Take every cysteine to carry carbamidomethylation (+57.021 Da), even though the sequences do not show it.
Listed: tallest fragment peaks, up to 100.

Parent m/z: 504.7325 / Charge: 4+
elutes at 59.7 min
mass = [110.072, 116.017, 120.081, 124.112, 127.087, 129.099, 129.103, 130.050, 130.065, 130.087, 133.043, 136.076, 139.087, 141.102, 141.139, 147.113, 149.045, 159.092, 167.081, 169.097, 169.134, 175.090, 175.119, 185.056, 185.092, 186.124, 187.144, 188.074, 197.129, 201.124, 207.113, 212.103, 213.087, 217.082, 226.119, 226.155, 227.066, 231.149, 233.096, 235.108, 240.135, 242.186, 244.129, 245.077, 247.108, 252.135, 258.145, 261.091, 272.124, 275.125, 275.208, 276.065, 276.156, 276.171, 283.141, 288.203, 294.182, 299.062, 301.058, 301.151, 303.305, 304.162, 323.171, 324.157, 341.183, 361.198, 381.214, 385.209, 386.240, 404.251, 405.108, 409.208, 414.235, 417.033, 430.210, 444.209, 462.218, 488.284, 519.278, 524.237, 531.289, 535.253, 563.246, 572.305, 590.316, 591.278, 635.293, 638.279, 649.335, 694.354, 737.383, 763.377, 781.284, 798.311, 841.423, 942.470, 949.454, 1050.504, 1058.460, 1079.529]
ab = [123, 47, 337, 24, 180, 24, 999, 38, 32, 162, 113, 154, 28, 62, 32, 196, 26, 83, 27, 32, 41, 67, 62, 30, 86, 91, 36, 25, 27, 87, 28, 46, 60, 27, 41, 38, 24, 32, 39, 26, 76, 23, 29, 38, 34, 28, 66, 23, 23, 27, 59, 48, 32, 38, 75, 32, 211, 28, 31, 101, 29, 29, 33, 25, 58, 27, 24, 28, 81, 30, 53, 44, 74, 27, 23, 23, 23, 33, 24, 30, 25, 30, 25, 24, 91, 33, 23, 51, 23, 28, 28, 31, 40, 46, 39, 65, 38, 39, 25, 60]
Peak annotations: 147.113 [y1 +K], 294.182 [y2 +F], 409.208 [y3 +D], 524.237 [y4 +D], 638.279 [y5 +N], 798.311 [y6 +C], 1058.460 [y8 +FI], 186.124 [b2 +GK], 301.151 [b3 +D], 414.235 [b4 +I], 129.103 [y1-H2O], 130.087 [y1-NH3], 276.171 [y2-H2O], 781.284 [y6-NH3], 169.097 [b2-NH3], 283.141 [b3-H2O], 386.240 [a4], 120.081 [immonium F], 133.043 [immonium C(cam)]
What it could be: {"GKDIEDGDKFICNDDFK": "99%"}
Modified residues: only the fixed ones
Chemical formula: C86H130N22O32S
Intensity explained: 45%
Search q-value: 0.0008
Protein match: Cullin-4B (Cul4b, A2A432)
Measured neutral mass: 2014.901 Da

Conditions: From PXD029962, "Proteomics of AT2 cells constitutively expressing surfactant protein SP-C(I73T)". The analysed material came from Mus musculus. Conditions of this sample: strain: C57BL/6J; material: isolated lung alveolar type 2 cells; genotype: Sftpc I73T knock-in (I73T/CreERT). Digestion protease: trypsin. Instrument: Q Exactive HF (fragmentation by HCD).